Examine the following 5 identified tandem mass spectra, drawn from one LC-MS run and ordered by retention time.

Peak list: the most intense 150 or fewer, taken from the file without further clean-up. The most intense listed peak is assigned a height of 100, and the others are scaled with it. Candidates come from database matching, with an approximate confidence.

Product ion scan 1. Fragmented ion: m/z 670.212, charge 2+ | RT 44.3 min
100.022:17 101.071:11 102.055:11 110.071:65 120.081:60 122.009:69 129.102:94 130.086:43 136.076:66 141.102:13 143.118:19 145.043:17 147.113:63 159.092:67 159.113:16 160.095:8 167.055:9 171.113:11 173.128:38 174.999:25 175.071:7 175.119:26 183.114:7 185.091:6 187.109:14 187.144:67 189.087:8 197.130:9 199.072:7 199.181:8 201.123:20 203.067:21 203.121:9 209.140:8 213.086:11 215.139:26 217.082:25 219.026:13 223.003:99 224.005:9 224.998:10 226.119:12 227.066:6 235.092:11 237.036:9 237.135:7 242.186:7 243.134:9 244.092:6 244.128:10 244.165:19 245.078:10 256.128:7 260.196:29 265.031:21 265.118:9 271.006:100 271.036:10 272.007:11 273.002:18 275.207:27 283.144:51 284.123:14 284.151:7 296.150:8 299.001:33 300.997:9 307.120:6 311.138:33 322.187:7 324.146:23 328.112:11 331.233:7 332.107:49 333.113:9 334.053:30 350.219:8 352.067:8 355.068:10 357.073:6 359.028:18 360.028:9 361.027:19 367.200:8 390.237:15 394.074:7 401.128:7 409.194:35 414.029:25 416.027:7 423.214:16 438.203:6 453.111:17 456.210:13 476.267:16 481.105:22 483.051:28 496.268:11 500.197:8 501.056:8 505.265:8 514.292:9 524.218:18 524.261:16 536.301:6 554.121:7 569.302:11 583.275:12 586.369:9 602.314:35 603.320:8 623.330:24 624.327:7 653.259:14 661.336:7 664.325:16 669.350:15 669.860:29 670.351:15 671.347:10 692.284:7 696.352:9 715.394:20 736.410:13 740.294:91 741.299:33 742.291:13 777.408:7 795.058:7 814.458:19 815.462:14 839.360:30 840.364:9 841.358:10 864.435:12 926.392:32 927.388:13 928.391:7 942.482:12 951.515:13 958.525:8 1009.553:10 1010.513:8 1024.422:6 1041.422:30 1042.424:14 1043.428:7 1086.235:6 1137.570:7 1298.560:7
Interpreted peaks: 147.113 (y(1)), 260.196 (y(2)), 409.194 (y(3)), 524.218 (y(4)), 653.259 (y(5)), 740.294 (y(6)), 839.360 (y(7)), 926.392 (y(8)), 1041.422 (y(9)), 299.001 (b(2)), 414.029 (b(3)), 501.056 (b(4)), 129.102 (y(1)-H2O), 130.086 (y(1)-NH3), 242.186 (y(2)-H2O), 483.051 (b(4)-H2O), 122.009 (a(1)), 271.006 (a(2)), 332.107 (internal SED), 394.074 (internal EDC[+45.9877]), 481.105 (internal SEDC[+45.9877]), 102.055 (immonium E), 272.007 (a(2) M+1), 333.113 (internal SED M+1), 741.299 (y(6) M+1), 840.364 (y(7) M+1), 927.388 (y(8) M+1), 928.391 (y(8) M+2), 1042.424 (y(9) M+1), 1043.428 (y(9) M+2)
Best match: C[+45.9877]C[+45.9877]DSVSEDC[+45.9877]IK (fairly confident)
Organism: Bos taurus
Neutral mass: 1338.409 Da

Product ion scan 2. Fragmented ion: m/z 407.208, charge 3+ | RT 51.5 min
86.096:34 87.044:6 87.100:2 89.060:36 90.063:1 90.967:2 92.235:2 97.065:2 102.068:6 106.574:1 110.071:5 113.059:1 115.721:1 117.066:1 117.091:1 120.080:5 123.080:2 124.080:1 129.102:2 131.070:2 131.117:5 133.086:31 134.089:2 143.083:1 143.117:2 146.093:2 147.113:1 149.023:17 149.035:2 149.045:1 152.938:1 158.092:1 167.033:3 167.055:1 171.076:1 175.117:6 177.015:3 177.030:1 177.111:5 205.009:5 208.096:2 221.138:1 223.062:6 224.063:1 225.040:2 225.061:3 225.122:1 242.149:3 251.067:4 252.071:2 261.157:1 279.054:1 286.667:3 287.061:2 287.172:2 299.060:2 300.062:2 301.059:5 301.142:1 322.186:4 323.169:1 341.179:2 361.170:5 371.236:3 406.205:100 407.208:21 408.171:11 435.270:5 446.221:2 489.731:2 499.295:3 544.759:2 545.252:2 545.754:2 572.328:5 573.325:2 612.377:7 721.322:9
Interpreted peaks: 175.117 (y(1)), 322.186 (y(2)), 435.270 (y(3)), 572.328 (y(4)), 286.667 (y(4)(2+)), 721.322 (y(5)), 361.170 (y(5)(2+)), 446.221 (y(7)(2+)), 489.731 (y(8)(2+)), 242.149 (b(2)), 499.295 (b(5)), 158.092 (y(1)-NH3), 544.759 (y(9)-H2O(2+)), 545.252 (y(9)-NH3(2+)), 225.122 (b(2)-NH3), 407.208 (parent(3+)), 86.096 (immonium L/I), 110.071 (immonium H), 120.080 (immonium F), 87.100 (immonium L/I M+1), 287.172 (y(4)(2+) M+1), 545.754 (y(9)-NH3(2+) M+1)
Best match: LQSGIC[+45.9877]HLFR (fairly confident)
Neutral mass: 1218.602 Da

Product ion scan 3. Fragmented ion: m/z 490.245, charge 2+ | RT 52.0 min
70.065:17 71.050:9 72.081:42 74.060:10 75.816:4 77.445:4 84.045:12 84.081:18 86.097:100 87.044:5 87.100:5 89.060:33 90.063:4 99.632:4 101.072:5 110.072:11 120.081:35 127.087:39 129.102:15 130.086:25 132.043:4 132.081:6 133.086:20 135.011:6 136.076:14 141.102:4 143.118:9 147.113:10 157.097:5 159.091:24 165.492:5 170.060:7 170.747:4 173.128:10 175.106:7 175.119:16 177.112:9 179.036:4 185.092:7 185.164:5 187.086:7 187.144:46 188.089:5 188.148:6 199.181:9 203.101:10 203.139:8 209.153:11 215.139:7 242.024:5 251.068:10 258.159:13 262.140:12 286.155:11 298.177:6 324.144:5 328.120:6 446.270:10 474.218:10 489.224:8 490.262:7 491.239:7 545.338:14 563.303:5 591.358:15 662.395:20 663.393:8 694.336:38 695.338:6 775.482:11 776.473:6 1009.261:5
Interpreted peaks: 175.119 (y(1)), 446.270 (y(4)), 545.338 (y(5)), 694.336 (y(6)), 286.155 (b(2)), 258.159 (a(2)), 72.081 (immonium V), 86.097 (immonium L/I), 159.091 (immonium W), 87.100 (immonium L/I M+1), 695.338 (y(6) M+1)
Best match: VWC[+45.9877]VASLR (fairly confident)
Organism: Canis lupus
Neutral mass: 978.475 Da

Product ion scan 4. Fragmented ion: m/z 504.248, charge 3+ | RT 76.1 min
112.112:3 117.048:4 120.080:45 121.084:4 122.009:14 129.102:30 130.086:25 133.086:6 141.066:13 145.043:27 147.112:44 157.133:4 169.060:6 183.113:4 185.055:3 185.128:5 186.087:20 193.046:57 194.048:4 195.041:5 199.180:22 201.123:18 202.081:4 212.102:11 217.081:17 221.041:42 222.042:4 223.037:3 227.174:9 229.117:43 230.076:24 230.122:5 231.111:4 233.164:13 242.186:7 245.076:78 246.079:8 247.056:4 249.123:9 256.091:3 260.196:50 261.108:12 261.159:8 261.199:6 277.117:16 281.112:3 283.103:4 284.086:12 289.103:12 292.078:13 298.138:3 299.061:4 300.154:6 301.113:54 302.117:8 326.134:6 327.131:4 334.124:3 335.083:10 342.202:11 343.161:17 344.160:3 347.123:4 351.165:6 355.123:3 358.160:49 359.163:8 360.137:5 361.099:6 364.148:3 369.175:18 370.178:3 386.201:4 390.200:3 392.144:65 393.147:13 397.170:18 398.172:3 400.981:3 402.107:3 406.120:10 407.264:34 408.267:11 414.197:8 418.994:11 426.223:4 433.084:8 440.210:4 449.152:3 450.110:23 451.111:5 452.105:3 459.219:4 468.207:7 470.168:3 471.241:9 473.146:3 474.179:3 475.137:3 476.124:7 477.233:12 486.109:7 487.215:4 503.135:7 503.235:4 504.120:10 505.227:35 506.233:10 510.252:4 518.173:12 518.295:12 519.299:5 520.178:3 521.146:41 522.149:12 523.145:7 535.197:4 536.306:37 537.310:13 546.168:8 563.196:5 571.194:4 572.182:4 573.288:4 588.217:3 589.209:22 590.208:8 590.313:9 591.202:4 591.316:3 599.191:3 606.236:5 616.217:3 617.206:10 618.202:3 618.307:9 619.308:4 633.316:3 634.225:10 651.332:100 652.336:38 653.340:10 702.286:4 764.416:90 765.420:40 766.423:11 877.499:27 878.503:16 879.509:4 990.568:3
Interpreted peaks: 147.112 (y(1)), 260.196 (y(2)), 407.264 (y(3)), 536.306 (y(4)), 651.332 (y(5)), 764.416 (y(6)), 877.499 (y(7)), 221.041 (b(2)), 292.078 (b(3)), 406.120 (b(4)), 521.146 (b(5)), 634.225 (b(6)), 129.102 (y(1)-H2O), 130.086 (y(1)-NH3), 242.186 (y(2)-H2O), 518.295 (y(4)-H2O), 616.217 (b(6)-H2O), 617.206 (b(6)-NH3), 193.046 (a(2)), 606.236 (a(6)), 301.113 (internal AND), 335.083 (internal C[+45.9877]AN), 342.202 (internal DLL), 343.161 (internal NDL), 358.160 (internal IDE), 390.200 (internal EFL), 392.144 (internal DEF), 414.197 (internal ANDL), 450.110 (internal C[+45.9877]AND), 471.241 (internal LIDE), 505.227 (internal IDEF), 120.080 (immonium F), 121.084 (immonium F M+1), 194.048 (a(2) M+1), 222.042 (b(2) M+1), 261.199 (y(2) M+1), 302.117 (internal AND M+1), 359.163 (internal IDE M+1), 393.147 (internal DEF M+1), 408.267 (y(3) M+1), 451.111 (internal C[+45.9877]AND M+1), 506.233 (internal IDEF M+1), 519.299 (y(4)-H2O M+1), 522.149 (b(5) M+1), 537.310 (y(4) M+1), 652.336 (y(5) M+1), 653.340 (y(5) M+2), 765.420 (y(6) M+1), 766.423 (y(6) M+2), 878.503 (y(7) M+1), 879.509 (y(7) M+2)
Best match: AC[+45.9877]ANDLLIDEFLK (fairly confident)
Organism: Canis lupus
Neutral mass: 1509.722 Da

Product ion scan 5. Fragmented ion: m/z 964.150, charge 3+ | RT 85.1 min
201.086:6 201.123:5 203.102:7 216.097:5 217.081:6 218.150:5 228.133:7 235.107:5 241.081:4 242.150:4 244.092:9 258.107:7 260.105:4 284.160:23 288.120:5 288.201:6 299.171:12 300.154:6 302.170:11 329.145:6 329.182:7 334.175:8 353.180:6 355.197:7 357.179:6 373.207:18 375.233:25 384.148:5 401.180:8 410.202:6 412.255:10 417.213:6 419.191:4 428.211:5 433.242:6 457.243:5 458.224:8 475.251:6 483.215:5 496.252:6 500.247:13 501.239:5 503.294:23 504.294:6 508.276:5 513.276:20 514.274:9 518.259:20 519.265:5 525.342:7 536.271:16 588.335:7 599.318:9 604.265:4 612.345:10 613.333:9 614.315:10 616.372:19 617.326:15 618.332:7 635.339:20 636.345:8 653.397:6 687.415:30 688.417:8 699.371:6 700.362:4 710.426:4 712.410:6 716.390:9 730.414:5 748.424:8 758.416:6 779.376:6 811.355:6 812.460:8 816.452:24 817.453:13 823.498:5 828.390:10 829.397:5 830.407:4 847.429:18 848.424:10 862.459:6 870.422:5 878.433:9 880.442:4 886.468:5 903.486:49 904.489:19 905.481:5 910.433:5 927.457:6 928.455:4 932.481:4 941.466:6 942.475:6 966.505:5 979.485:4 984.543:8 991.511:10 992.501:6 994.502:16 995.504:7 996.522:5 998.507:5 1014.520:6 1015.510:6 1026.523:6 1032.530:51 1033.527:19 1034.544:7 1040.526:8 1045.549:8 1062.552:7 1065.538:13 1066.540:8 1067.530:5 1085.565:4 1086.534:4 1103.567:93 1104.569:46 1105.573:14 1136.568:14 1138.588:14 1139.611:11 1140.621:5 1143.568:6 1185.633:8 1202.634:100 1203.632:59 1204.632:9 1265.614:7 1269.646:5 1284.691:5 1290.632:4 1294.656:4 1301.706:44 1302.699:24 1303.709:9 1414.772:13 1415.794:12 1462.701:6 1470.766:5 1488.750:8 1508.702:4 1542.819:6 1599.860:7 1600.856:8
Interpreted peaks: 218.150 (y(2)), 475.251 (y(4)), 588.335 (y(5)), 716.390 (y(6)), 847.429 (y(7)), 994.502 (y(8)), 1065.538 (y(9)), 1136.568 (y(10)), 1265.614 (y(11)), 1508.702 (y(13)), 412.255 (b(4)), 525.342 (b(5)), 653.397 (b(6)), 710.426 (b(7)), 823.498 (b(8)), 1269.646 (b(12)), 201.123 (y(2)-NH3), 329.182 (y(3)-H2O), 457.243 (y(4)-H2O), 458.224 (y(4)-NH3), 699.371 (y(6)-NH3), 995.504 (y(8) M+1), 1066.540 (y(9) M+1)
Best match: IAVQLQGIEADMLDQEAAFMQIQEAK (fairly confident)
PTMs: none
Formula: C125H204N32O42S2
Matched intensity: 11%
Organism: Canis lupus
Neutral mass: 2889.428 Da

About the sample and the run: This sample is of Canis lupus familiaris origin. Conditions of this sample: strain: MDCK; material: cells; genotype: FLAG-tagged ASK1 stable expression with tetracycline-inducible Scrib shRNA; extract: biotin switch, anti-FLAG immunoprecipitation of ASK1, trypsin digest. Peptides were generated by digestion with trypsin. Instrument | Q Exactive.